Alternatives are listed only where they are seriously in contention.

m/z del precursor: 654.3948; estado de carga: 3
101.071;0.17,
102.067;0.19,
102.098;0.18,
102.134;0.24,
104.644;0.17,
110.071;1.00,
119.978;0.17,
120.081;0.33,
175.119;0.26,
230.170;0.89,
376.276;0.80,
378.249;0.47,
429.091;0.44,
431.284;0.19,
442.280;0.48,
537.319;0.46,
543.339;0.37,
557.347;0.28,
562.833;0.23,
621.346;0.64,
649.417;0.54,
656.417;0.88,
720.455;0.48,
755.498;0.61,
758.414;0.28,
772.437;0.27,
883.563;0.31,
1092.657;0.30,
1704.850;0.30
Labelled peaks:
376.276 y1
543.339 b3
649.417 y4
656.417 b4
720.455 y5
755.498 b5
883.563 b7
Candidates:
* [TMT6plex]-ELALVAGATSVASSVK[TMT6plex] [0.90]
Modifications: a TMT 6/10/11-plex tag on the N-terminus and a TMT 6/10/11-plex tag on K16; Precursor mass error: +0.8 ppm; Intensity explained: 33%; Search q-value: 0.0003; Protein's organism: Rattus norvegicus; Measured neutral mass: 1960.163 Da; Stretches of unproven order: E1-A3, A6-G7, A8-V11, S13-V15

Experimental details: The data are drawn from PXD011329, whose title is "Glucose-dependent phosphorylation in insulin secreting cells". Organism: Rattus norvegicus. The sample: strain: INS-1E; material: cell lysate; medium: Krebs-Ringer bicarbonate HEPES buffer; multiplexed conditions: high glucose 16.7 mM and low glucose 2.5 mM at 5, 30 and 60 min. The protease here was trypsin. These spectra were measured on LTQ Orbitrap Elite.